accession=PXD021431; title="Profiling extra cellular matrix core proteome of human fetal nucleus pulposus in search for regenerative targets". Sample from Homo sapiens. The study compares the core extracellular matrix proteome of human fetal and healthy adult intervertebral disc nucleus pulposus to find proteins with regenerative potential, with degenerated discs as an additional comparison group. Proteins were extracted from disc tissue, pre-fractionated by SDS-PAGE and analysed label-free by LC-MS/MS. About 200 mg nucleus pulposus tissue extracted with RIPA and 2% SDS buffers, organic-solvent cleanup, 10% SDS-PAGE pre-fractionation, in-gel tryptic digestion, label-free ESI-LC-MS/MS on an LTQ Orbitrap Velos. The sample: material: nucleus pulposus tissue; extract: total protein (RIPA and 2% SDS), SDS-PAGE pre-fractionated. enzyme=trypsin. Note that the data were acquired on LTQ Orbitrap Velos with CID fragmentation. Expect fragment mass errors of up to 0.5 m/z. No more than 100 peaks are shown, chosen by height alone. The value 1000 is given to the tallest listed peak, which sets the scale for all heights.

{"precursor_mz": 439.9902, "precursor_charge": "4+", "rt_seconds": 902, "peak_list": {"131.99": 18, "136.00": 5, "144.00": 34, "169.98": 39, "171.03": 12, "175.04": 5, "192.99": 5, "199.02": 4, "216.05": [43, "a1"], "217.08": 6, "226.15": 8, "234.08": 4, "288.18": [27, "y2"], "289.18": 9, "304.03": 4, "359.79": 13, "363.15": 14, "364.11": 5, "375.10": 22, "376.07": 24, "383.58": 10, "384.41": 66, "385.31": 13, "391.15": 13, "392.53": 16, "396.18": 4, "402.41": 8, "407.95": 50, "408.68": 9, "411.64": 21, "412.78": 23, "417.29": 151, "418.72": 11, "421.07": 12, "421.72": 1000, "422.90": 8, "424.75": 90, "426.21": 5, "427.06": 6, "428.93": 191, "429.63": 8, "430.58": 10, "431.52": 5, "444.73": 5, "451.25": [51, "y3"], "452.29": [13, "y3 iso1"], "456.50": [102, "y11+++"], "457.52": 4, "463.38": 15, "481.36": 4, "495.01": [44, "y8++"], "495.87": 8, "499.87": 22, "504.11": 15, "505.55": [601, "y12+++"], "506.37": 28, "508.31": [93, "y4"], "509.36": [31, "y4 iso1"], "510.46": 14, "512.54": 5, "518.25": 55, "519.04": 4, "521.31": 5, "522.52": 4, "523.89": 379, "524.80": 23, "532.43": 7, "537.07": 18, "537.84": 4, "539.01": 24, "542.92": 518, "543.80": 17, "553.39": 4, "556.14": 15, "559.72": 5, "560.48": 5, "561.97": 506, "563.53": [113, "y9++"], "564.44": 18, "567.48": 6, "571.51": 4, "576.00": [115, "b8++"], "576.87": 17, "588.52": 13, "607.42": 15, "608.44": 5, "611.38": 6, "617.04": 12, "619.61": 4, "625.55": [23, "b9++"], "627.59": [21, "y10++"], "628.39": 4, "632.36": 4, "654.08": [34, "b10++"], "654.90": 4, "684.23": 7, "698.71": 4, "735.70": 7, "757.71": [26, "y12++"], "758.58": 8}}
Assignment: [Carbamidomethyl]-WFLQHRPQVGYIR - 0.90
Mods: carbamidomethylation on the N-terminus
Elemental formula: C83H121N25O18
Theoretical neutral mass: 1755.9321 Da
Mass error: -0.3 ppm
Share of listed intensity explained: 26%
Bonds covered: 9 of 12
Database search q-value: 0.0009
Precursor neutral mass: 1755.932 Da
Order not shown by the fragments: R6-Q8, I12-R13